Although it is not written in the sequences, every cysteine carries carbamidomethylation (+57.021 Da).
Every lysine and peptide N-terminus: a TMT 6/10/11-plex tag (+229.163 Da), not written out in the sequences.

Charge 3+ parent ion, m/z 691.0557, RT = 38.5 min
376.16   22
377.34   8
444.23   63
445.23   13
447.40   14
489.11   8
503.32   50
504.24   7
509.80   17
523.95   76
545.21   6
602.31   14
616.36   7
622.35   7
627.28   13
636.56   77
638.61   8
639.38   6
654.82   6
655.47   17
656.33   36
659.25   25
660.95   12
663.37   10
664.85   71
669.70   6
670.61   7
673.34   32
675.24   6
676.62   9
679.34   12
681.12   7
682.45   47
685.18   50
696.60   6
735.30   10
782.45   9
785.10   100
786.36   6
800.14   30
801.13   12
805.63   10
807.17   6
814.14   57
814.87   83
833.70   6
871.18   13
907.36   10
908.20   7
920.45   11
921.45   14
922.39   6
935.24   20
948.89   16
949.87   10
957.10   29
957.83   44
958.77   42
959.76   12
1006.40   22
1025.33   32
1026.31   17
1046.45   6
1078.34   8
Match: GTDVSKPQPSGDLVGR
Reliability: secure
PTMs: only the fixed ones
Chemical formula: C83[13C]8H153N23[15N]2O29
Monoisotopic mass: 2070.1475 Da
Cleavages seen: 9 of 15
Source protein: Protein SLX4IP (Slx4ip, Q9D7Y9)
Organism: Mus musculus
Observed mass: 2070.145 Da
Fragment ions: 444.23 y_4 | 445.23 y_4 M+1 | 503.32 b_3 | 504.24 b_3 M+1 | 523.95 b_6^2 or y_13^3 | 602.31 b_4 | 616.36 y_6 | 627.28 b_8-18^2 | 636.56 b_8^2 | 735.30 y_12^2 | 785.10 y_13^2 | 800.14 y_8 | 801.13 y_8 M+1 | 814.87 b_12^2 | 871.18 b_13^2 | 920.45 b_14^2 | 948.89 b_15^2 | 1025.33 y_10 | 1026.31 y_10 M+1 | 1046.45 b_6

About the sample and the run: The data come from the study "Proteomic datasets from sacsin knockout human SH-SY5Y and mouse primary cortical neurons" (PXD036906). The biological source of the sample is Mus musculus. Cleavage enzyme: trypsin. The method of fragmentation was CID. The fragment scans are low resolution (about ±0.5 m/z).